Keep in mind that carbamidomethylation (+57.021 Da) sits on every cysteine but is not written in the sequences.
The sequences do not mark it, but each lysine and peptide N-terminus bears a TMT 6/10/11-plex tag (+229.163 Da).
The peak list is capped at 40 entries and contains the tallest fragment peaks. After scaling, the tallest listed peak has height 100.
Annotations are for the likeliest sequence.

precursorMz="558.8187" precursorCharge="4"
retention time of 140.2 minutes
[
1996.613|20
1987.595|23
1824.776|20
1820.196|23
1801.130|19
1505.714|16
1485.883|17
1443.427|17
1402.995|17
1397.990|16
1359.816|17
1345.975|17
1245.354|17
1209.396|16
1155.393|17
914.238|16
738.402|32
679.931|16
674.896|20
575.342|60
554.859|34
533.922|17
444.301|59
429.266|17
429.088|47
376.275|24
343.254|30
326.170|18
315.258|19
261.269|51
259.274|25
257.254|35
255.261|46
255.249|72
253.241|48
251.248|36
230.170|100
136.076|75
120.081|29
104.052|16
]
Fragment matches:
y1+ +K 376.275
y5++ 554.859
b1+ +I 343.254
b2+ +T 444.301
b3+ +M 575.342
b4+ +Y 738.402
y7-NH3++ 674.896
a1+ 315.258
imm(M) 104.052
imm(F) 120.081
imm(Y) 136.076
intact tag 230.170
Peptide call: ITMYEQELDKFK - confident
Chemical formula: C94[13C]12H169N18[15N]3O28S | Theoretical neutral mass: 2231.2480 Da | Bonds covered: 6 of 11 | Protein match: ATP synthase subunit d, mitochondrial (A0A3Q2EHS2) | Protein positions: 112-123 | Measured neutral mass: 2231.246 Da | Stretches of unproven order: E5-E7, L8-F11

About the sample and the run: Sample from Cyprinodon variegatus. Sample conditions: run type: fraction series; material: liver; sex: male; TMT mix: 5 ethinyl estradiol 100 ng/L pools and 5 solvent control (DMSO) pools; time: 7 days exposure. The peptides result from digestion with trypsin. Instrument of acquisition: LTQ Orbitrap Elite.